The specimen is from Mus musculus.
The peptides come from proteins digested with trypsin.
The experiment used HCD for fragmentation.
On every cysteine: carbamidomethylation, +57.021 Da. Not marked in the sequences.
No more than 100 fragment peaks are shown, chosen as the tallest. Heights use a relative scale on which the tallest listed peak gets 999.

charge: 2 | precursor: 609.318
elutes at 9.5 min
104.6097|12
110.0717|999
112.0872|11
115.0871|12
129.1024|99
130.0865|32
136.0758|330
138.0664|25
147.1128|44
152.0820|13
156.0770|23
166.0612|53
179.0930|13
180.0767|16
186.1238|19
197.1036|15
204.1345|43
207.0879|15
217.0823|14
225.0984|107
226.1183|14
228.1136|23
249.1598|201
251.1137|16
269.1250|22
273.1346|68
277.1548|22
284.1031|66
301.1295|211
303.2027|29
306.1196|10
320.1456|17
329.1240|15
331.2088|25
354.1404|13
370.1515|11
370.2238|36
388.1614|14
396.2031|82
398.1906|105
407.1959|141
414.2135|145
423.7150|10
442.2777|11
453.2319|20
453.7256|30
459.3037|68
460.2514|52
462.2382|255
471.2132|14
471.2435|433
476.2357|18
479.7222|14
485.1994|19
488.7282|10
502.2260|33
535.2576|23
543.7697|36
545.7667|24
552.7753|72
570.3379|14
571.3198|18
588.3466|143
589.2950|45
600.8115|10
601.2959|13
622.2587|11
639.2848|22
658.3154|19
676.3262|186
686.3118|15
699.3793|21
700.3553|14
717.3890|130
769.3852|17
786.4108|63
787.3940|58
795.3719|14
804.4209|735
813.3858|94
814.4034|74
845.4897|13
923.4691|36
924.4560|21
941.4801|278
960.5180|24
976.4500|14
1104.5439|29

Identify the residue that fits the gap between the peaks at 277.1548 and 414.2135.
Between the peaks lies a gap of 137.0587, matching histidine (H), for which the residue mass is 137.0589.

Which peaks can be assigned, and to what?
  147.11 y1 +K
  204.13 y2 +G
  303.20 y3 +V
  459.30 y4 +R
  588.35 y5 +E
  717.39 y6 +E
  804.42 y7 +S
  941.48 y8 +H
  471.24 y8++
  1104.54 y9 +Y
  552.78 y9++
  277.15 b2 +IY
  414.21 b3 +H
  129.10 y1-H2O
  130.09 y1-NH3
  186.12 y2-H2O
  442.28 y4-NH3
  570.34 y5-H2O
  571.32 y5-NH3
  699.38 y6-H2O
  786.41 y7-H2O
  787.39 y7-NH3
  923.47 y8-H2O
  924.46 y8-NH3
  462.24 y8-H2O++
  543.77 y9-H2O++
  396.20 b3-H2O
  249.16 a2
  197.10 internal HS-CO
  207.09 internal HS-H2O
  217.08 internal SE
  225.10 internal HS
  273.13 internal YH-CO
  301.13 internal YH
  354.14 internal HSE
  370.15 internal YHS-H2O
  388.16 internal YHS
  502.23 internal SEER
  110.07 H immonium
  112.09 R-NH3 immonium
  136.08 Y immonium

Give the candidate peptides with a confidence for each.
IYHSEERVGK [high, 99%]

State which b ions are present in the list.
b2 and b3.

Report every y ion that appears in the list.
y1, y2, y3, y4, y5, y6, y7, y8 and y9.